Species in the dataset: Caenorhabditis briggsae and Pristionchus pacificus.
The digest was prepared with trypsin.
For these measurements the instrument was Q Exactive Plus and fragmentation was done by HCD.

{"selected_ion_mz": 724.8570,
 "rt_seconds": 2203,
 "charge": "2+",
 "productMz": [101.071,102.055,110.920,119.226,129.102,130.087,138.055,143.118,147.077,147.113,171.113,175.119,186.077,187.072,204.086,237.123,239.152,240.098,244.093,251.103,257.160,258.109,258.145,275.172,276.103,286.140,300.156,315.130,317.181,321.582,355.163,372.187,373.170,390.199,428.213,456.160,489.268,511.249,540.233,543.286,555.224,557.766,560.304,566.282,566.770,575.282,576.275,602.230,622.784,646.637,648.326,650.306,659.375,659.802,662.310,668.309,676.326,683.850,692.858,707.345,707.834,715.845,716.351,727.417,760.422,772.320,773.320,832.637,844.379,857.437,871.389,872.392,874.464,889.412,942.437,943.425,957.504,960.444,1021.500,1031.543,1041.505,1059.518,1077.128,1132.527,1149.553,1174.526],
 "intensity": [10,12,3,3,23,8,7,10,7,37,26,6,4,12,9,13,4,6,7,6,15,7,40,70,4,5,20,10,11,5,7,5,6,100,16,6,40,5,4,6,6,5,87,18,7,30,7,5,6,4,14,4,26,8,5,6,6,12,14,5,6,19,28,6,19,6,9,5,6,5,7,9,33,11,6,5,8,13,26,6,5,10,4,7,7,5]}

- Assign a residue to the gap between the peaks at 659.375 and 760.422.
  That is a gap of 101.047, so it matches threonine (T) (residue mass 101.048).

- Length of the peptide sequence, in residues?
  Peptide length = 13 residues.

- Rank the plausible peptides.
  1. LGEQM(ox)NTVAVDQK	99%

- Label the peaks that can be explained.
  Imm-Q at 101.071, Imm-E at 102.055, y1-H2O at 129.102, y1-NH3 at 130.087, a2 at 143.118, y1 at 147.113, b2 at 171.113, internal GE at 187.072, internal EQ-H2O at 240.098, internal DQ at 244.093, y2-H2O at 257.160, internal EQ at 258.109, y2-NH3 at 258.145, y2 at 275.172, internal QM(ox) at 276.103, internal AVD at 286.140, b3 at 300.156, internal GEQ at 315.130, y3-H2O at 372.187, y3-NH3 at 373.170, y3 at 390.199, b4 at 428.213, y4 at 489.268, y9^2 at 511.249, y10-CH4SO^2 at 543.286, y5 at 560.304, y10-H2O^2 at 566.282, y10-NH3^2 at 566.770, y10^2 at 575.282, y6 at 659.375, y12-NH3^2 at 659.802, y12^2 at 668.309, precursor-CH4SO^2 at 692.858, precursor-H2O^2 at 715.845, precursor-H2O^2 13C at 716.351, y7 at 760.422, b7-NH3 at 773.320, y8-NH3 at 857.437, y8 at 874.464, b8 at 889.412, b9-H2O at 942.437, b9-NH3 at 943.425, y9-CH4SO at 957.504, b9 at 960.444, y9 at 1021.500, b10-H2O at 1041.505, b10 at 1059.518, y10-NH3 at 1132.527, y10 at 1149.553

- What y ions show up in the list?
  y1, y2, y3, y4, y5, y6, y7, y8, y9, y10 and y12.

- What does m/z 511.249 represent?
  The signal at m/z 511.249 is annotated y9^2: the last 9 residues (MNTVAVDQK), charge 2+.

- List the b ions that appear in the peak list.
  b2, b3, b4, b8, b9 and b10.

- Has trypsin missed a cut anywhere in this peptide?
  Missed sites: 0.